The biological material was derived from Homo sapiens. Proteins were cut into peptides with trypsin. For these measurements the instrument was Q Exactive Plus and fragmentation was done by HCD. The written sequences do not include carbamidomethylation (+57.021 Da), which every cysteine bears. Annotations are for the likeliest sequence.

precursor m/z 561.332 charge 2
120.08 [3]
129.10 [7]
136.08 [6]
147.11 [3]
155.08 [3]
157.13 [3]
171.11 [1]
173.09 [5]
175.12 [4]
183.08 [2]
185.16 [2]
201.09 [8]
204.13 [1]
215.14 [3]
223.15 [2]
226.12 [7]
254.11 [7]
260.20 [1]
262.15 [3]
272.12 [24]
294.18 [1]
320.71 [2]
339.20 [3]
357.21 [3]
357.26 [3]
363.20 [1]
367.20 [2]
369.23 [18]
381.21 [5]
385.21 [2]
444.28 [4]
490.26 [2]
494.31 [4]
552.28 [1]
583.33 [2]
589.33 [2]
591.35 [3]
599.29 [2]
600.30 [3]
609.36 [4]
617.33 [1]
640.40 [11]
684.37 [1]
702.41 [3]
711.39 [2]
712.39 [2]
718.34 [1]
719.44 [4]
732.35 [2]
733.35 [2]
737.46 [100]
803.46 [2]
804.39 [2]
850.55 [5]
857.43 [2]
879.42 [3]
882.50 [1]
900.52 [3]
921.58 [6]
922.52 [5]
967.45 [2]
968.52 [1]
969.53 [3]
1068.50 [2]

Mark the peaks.
147.11  y1+ +K
260.20  y2+ +L
444.28  y4+ +SP
640.40  y6+ +PV
320.71  y6++
737.46  y7+ +P
369.23  y7++
850.55  y8+ +L
921.58  y9+ +A
201.09  b2+ +EA
272.12  b3+ +A
385.21  b4+ +L
129.10  y1-H2O+
719.44  y7-H2O+
183.08  b2-H2O+
254.11  b3-H2O+
367.20  b4-H2O+
173.09  a2+
294.18  int. PPV
381.21  int. PPVS
591.35  int. PPVSPL

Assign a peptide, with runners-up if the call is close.
EAALPPVSPLK (prob. 99%)